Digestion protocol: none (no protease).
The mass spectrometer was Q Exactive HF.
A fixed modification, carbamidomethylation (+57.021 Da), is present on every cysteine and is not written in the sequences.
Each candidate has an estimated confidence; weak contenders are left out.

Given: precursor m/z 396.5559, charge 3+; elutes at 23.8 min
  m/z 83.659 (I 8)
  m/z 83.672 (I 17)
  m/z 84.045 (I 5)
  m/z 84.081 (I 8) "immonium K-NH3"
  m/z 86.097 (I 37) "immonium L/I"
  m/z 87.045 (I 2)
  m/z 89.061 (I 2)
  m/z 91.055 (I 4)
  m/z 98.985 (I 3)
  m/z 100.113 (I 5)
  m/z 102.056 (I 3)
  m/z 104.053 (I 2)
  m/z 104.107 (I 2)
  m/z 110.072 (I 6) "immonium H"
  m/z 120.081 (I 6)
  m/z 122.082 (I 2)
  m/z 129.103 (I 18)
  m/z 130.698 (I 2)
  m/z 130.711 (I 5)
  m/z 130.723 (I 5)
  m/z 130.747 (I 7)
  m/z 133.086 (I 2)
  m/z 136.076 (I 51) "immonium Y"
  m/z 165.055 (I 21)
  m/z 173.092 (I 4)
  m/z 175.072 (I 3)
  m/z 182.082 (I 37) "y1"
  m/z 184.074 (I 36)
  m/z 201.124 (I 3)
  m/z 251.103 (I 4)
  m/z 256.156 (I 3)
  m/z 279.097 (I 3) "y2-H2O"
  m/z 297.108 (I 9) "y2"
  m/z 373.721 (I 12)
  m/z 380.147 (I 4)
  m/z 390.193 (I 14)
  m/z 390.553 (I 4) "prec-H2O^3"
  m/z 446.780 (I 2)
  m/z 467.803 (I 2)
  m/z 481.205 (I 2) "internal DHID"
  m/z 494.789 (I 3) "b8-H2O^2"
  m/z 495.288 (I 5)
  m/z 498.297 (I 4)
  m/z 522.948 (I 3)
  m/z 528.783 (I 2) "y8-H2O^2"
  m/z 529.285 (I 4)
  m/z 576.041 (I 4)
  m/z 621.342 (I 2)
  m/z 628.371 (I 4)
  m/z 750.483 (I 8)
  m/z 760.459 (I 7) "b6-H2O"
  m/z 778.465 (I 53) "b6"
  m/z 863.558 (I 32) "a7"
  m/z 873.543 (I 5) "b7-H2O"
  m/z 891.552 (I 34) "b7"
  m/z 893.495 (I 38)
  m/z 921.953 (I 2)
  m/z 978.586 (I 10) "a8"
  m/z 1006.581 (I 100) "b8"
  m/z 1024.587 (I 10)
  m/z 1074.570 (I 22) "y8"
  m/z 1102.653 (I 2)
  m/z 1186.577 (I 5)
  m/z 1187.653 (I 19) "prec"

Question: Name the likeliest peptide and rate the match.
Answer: IKRKDHIDY, probability 0.99